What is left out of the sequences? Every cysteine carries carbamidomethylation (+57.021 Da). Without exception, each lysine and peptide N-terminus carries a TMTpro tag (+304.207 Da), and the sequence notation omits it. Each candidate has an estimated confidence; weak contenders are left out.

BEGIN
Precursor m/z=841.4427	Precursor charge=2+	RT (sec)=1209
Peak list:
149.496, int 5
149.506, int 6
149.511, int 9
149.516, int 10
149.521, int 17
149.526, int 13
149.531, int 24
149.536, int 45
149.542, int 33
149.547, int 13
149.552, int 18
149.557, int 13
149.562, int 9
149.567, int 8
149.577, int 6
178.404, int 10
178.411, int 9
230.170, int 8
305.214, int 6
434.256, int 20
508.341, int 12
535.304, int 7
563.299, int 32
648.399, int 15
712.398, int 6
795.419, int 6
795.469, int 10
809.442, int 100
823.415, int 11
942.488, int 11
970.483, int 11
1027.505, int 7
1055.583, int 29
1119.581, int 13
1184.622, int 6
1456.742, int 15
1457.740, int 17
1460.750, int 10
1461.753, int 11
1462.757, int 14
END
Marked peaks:
ion	m/z
y2	508.341
y4	712.398
y7	1119.581
b1	434.256
b2	563.299
b4	823.415
b5	970.483
b6	1027.505
y4-CH4SO	648.399
y5-CH4SO	795.469
y7-CH4SO	1055.583
y8-CH4SO	1184.622
a2	535.304
a4	795.419
a5	942.488
precursor-CH4SO^2	809.442
cleaved tag	305.214
Match: EEPYFGM[+15.9949]GK [high, 99%]
Mods: oxidation on M7; Calculated monoisotopic mass: 1680.8678 Da; Precursor mass error: +1.8 ppm; Explained intensity: 48%; Source protein: Alpha-ketoglutarate-dependent dioxygenase FTO (FTO, Q9C0B1); Species: Homo sapiens; Measured neutral mass: 1680.871 Da

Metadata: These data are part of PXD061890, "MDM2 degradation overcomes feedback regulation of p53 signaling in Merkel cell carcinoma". The sample was sourced from Homo sapiens. The study tests whether degrading MDM2 (KTX-049, KT-253) activates p53 more potently than inhibiting it (DS-3032) in Merkel cell carcinoma. In this dataset, virus-positive MCC cell lines MKL-1 and WaGa were treated in triplicate with DMSO, KTX-049 or DS-3032 for 1 or 24 h. Their proteomes were profiled by TMT multiplexing, with each run being one fraction of a cell-line plex. Proteins were proteolysed with trypsin. Run on Orbitrap Fusion Lumos, fragmented with HCD.